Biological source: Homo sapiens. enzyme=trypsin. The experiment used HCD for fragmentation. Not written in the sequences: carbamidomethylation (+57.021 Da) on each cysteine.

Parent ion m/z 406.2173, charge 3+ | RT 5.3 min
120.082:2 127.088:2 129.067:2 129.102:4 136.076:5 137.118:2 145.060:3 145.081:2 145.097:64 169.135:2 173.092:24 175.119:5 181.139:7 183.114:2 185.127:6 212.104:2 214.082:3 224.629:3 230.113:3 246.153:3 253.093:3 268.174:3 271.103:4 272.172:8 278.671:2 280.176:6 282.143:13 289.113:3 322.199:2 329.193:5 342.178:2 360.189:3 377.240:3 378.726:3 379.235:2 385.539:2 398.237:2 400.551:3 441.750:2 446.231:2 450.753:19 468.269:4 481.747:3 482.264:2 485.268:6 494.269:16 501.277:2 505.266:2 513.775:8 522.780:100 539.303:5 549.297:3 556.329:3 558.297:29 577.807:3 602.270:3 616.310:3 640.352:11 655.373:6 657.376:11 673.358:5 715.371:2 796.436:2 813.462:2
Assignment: TAGSSGVTAGRPR
Reliability: 99%
Could also be: n/a
Modified residues: none
Molecular formula: C48H85N19O18
Calculated mass: 1215.6320 Da
Precursor mass error: -1.6 ppm
Explained intensity: 74%
Bonds covered: 10 of 12
Protein match: Protein-lysine 6-oxidase (LOX, P28300)
Taxon: Homo sapiens
Measured neutral mass: 1215.630 Da
Peaks accounted for: 129.07 is internal AG, 145.06 is internal GS, 145.10 is a2, 173.09 is b2, 175.12 is y1, 212.10 is b3-H2O, 230.11 is b3, 272.17 is y2, 278.67 is y5 2+, 289.11 is internal GSSG, 329.19 is y6 2+, 378.73 is y7 2+, 398.24 is y8-H2O 2+, 441.75 is y9-H2O 2+, 450.75 is y9 2+, 468.27 is y4-NH3, 485.27 is y10-H2O 2+, 494.27 is y10 2+, 513.78 is y11-H2O 2+, 522.78 is y11 2+, 539.30 is y5-NH3, 549.30 is y12-H2O 2+, 556.33 is y5, 558.30 is y12 2+, 640.35 is y6-NH3, 657.38 is y6, 796.44 is y8-NH3, 813.46 is y8